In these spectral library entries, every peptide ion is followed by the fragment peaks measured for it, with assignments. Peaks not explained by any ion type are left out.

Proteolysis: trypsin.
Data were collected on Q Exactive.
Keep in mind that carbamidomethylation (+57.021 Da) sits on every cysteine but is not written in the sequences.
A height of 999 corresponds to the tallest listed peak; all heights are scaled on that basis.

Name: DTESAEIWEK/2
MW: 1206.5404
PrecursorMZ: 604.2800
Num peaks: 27
102.056 643 Imm-E
129.103 393 y1-H2O
130.087 349 y1-NH3
147.113 478 y1
159.092 421 Imm-W
189.087 907 a2
199.072 999 b2-H2O
217.083 406 b2
258.146 382 y2-H2O
270.109 112 int(ESA-H2O)
276.157 328 y2
288.120 464 int(ESA)
314.172 76 int(AEI)
328.114 238 b3-H2O
401.207 187 int(SAEI)
415.147 73 b4-H2O
417.162 116 int(ESAE)
429.213 41 int(EIW)
445.211 64 y3-NH3
462.236 778 y3
500.249 31 int(AEIW)
575.320 316 y4
686.352 40 y5-H2O
704.361 183 y5
775.395 229 y6
862.437 375 y7
991.473 135 y8
How sure: very high

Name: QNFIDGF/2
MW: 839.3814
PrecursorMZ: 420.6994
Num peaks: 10
101.071 18 a1
120.081 999 Imm-F
166.087 262 y1
223.108 51 y2
225.098 125 b2-H2O
226.083 74 b2-NH3
243.110 105 b2
372.168 50 b3-H2O
373.152 37 b3-NH3
390.177 73 b3
How sure: very high

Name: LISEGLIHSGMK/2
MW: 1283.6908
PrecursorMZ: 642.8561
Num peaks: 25
102.055 43 Imm-E
104.053 111 Imm-M
110.072 449 Imm-H
129.103 241 y1-H2O
130.086 140 y1-NH3
147.113 284 y1
171.114 51 int(GL)
173.127 30 int(IS-CO)
183.113 62 int(IS-H2O)
189.088 101 int(SE-CO)
199.181 999 a2
201.123 63 int(IS)
217.082 53 int(SE)
225.098 124 int(HS)
227.176 169 b2
274.103 174 int(SEG)
335.174 43 y3
387.188 83 int(ISEG)
413.164 63 int(HSGM)
422.209 220 y4
541.256 94 y5-H2O
559.264 455 y5
672.350 186 y6
842.456 143 y8
1058.522 686 y10
How sure: very high

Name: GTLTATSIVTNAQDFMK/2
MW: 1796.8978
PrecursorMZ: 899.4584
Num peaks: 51
101.071 170 Imm-Q
120.081 189 Imm-F
129.102 169 y1-H2O
130.086 199 y1-NH3
131.082 54 a2
141.066 60 b2-H2O
145.097 78 int(TA-CO)
147.112 226 y1
159.077 205 b2
173.093 191 int(TA)
173.129 61 int(SI-CO)
186.088 53 int(NA)
187.144 156 int(TL-CO)
197.128 178 int(TL-H2O)
201.123 134 int(SI)
215.139 249 int(TL)
216.098 139 int(TN)
242.113 137 int(ATS-H2O)
244.093 116 int(QD)
254.150 437 b3-H2O
260.124 50 int(ATS)
269.124 42 int(TNA-H2O)
272.160 73 b3
278.154 140 y2
287.136 77 int(TNA)
297.154 47 int(VTN-H2O)
315.130 113 int(AQD)
315.165 77 int(VTN)
355.198 288 b4-H2O
373.207 219 b4
386.205 40 int(VTNA)
391.159 44 int(QDF)
415.194 40 int(TNAQ)
425.224 277 y3
429.173 81 int(NAQD)
444.242 46 b5
527.281 122 b6-H2O
540.250 250 y4
651.291 84 y5-NH3
668.304 162 y5
669.318 47 y12-NH3^2+
713.349 40 y13^2+
739.348 289 y6
853.381 296 y7
954.435 891 y8
1053.507 999 y9
1166.589 304 y10
1253.606 406 y11
1354.670 286 y12
1355.654 215 b14-H2O
1425.699 186 y13
How sure: very high

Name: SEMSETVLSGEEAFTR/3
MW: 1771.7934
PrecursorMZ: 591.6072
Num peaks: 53
102.056 298 Imm-E
104.054 256 Imm-M
112.087 53 Imm-R-NH3
120.081 566 Imm-F
158.092 97 y1-NH3
159.077 80 int(GE-CO)
173.129 138 int(TV-CO)
175.120 374 y1
183.113 53 int(TV-H2O)
185.166 129 int(VL-CO)
187.072 139 int(GE)
189.087 428 a2
199.071 88 b2-H2O
201.124 110 int(TV)
213.088 102 int(ET-H2O)
213.160 29 int(VL)
217.082 556 b2
219.080 46 int(MS)
221.128 56 int(FT-CO)
231.097 47 int(ET)
240.135 35 int(LSG-H2O)
241.082 34 int(EE-H2O)
249.123 84 int(FT)
256.094 25 int(SGE-H2O)
258.145 17 int(LSG)
259.094 32 int(EE)
259.141 139 y2-NH3
274.102 102 int(SGE)
276.167 133 y2
300.120 285 int(SET-H2O)
316.114 55 int(GEE)
318.131 136 int(SET)
330.112 87 b3-H2O
348.123 106 b3
387.149 21 int(GEEA)
406.209 73 y3-NH3
417.146 22 b4-H2O
423.237 200 y3
449.168 18 int(MSET)
494.273 464 y4
564.198 26 b5
605.307 77 y11^2+
623.318 428 y5
647.233 89 b6-H2O
665.248 16 b6
734.349 31 y6-H2O
746.304 20 b7-H2O
752.357 187 y6
809.380 517 y7
878.394 112 y8-H2O
896.409 999 y8
991.495 40 y9-H2O
1009.499 303 y9
How sure: very high

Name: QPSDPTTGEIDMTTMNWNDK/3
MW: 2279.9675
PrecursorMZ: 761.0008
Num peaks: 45
101.072 138 a1
102.056 485 Imm-E
104.054 999 Imm-M
129.103 522 y1-H2O
130.087 410 y1-NH3
141.066 154 int(TG-H2O)
147.113 537 y1
157.098 352 int(PS-CO)
159.077 235 int(TG)
171.113 441 int(PT-CO)
181.098 420 int(PT-H2O)
185.093 293 int(PS)
187.071 431 int(GE)
199.108 153 int(PT)
203.066 167 int(SD)
203.103 114 int(TT)
205.100 162 int(MT-CO)
208.109 322 b2-H2O
209.094 543 b2-NH3
226.119 145 b2
229.118 462 int(ID)
233.097 115 int(MT)
246.090 144 int(MN)
262.141 256 y2
288.119 77 int(TGE)
296.125 138 b3-NH3
300.120 163 int(PSD)
300.153 72 int(PTT)
313.151 74 b3
359.156 199 y3-NH3
376.186 516 y3
410.167 588 b4-H2O
411.154 533 b4-NH3
562.259 659 y4
608.256 118 b6-H2O
676.308 539 y5
749.308 89 y12^2+
784.347 187 b8
807.348 346 y6
895.382 615 b9-H2O
908.391 261 y7
913.388 502 b9
1008.463 102 b10-H2O
1009.425 177 y8
1123.479 316 b11-H2O
How sure: very high